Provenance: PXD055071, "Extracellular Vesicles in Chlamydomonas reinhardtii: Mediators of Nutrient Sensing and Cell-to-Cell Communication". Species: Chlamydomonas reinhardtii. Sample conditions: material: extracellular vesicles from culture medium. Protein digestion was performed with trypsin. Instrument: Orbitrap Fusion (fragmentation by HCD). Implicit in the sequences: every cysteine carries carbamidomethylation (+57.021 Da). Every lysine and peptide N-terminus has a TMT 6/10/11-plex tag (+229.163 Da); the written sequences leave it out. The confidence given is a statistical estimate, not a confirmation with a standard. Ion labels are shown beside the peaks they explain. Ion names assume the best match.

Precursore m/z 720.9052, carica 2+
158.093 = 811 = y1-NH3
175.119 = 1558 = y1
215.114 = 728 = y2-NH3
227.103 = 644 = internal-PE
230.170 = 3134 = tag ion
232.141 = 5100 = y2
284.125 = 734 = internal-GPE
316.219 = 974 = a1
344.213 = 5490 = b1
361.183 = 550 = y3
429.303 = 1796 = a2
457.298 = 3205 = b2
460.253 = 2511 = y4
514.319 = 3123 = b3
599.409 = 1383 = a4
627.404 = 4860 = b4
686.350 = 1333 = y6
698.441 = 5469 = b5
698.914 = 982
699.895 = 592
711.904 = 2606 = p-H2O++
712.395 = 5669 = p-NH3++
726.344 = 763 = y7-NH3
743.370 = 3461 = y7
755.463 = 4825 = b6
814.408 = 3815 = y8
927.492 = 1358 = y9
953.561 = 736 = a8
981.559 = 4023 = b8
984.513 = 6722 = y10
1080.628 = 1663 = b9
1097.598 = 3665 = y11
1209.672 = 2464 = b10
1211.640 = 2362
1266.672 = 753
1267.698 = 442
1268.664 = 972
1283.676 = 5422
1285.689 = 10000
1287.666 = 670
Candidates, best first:
- NLGLAGPEVEGR (secure, 99%)
PTMs: only the fixed ones | Formula: C59[13C]4H106N17[15N]O20 | Calculated mass: 1439.7935 Da | Mass error: +1.6 ppm | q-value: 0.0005 | Source protein: Pherophorin domain-containing protein (CHLRE_24g755997v5, A0A2K3CN56) | Taxon: Chlamydomonas reinhardtii | Precursor neutral mass: 1439.796 Da | Residues the ladder does not order: P7-E8